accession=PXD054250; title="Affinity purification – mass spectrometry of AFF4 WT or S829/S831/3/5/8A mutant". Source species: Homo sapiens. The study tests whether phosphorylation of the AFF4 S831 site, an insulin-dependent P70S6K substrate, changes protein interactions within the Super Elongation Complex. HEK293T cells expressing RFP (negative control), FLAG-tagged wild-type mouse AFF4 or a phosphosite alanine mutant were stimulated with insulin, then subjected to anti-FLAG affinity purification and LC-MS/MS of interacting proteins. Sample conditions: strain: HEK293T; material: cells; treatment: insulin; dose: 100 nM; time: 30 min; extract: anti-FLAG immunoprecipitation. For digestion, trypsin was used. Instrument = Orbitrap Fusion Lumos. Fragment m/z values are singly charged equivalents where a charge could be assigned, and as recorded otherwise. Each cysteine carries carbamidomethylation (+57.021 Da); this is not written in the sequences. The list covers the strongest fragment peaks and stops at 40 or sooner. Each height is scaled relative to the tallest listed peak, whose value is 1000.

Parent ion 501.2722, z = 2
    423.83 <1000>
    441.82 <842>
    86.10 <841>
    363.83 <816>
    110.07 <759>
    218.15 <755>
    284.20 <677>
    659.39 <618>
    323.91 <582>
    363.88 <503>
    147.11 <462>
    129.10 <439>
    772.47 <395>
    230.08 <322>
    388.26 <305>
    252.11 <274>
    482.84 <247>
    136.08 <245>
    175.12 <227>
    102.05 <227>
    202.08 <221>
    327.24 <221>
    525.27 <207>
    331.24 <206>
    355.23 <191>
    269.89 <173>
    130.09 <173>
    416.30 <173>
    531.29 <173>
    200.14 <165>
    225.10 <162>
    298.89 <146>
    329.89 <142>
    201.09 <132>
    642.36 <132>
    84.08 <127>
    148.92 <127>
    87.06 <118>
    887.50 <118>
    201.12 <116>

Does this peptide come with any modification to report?
Nope.

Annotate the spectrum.
| m/z | ion |
|---|---|
| 147.11 | y1 +K |
| 416.30 | y3 +LR |
| 659.39 | y5 +NE |
| 772.47 | y6 +L |
| 887.50 | y7 +D |
| 230.08 | b2 +ND |
| 129.10 | y1-H2O |
| 130.09 | y1-NH3 |
| 642.36 | y5-NH3 |
| 87.06 | a1 |
| 202.08 | a2 |
| 84.08 | imm K-NH3 |
| 86.10 | imm L/I |
| 102.05 | imm E |

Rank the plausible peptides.
NDLNELRK
Estimated confidence: confident

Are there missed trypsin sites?
n = 1; after R7.